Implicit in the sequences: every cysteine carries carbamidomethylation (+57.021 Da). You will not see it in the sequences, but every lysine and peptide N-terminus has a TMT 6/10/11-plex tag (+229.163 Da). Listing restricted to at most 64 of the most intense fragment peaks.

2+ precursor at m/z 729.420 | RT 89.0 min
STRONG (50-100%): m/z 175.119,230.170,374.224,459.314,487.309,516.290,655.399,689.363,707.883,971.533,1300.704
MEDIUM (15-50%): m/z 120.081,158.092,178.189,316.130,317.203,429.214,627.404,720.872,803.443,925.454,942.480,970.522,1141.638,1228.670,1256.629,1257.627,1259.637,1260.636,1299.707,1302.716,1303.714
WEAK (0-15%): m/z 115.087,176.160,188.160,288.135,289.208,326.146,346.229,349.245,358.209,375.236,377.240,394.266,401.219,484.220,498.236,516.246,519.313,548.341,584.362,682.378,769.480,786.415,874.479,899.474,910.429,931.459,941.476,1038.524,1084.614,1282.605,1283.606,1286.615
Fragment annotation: {"158.092": "y1-NH3", "175.119": "y1", "230.170": "intact tag", "288.135": "internal-PW[+31.9898]-CO", "289.208": "a1", "316.130": "internal-PW[+31.9898]", "317.203": "b1", "346.229": "a2", "358.209": "y3-NH3", "374.224": "b2", "375.236": "y3", "429.214": "internal-PW[+31.9898]I", "459.314": "a3", "484.220": "internal-PAPW[+31.9898]", "487.309": "b3", "516.246": "internal-PW[+31.9898]IS", "584.362": "b4", "627.404": "a5", "655.399": "b5", "689.363": "y5-NH3", "786.415": "y6-NH3", "803.443": "y6", "874.479": "y7", "970.522": "b7", "971.533": "y8", "1084.614": "y9", "1141.638": "y10"}
Ranking:
1) SGLPAPW[+31.9898]ISLR, highly likely, 90%
PTMs: dioxidation on W7 | Matched intensity: 56% | Backbone bonds with an ion: 8 of 10 | Source protein: IgG receptor FcRn large subunit p51 (FCGRT, P55899) | Organism: Homo sapiens | Precursor neutral mass: 1456.825 Da | Stretches of unproven order: P6-W7, S9-L10

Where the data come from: The origin of the sample is Homo sapiens. Proteolysis was carried out with trypsin. Which instrument and fragmentation? Q Exactive and HCD.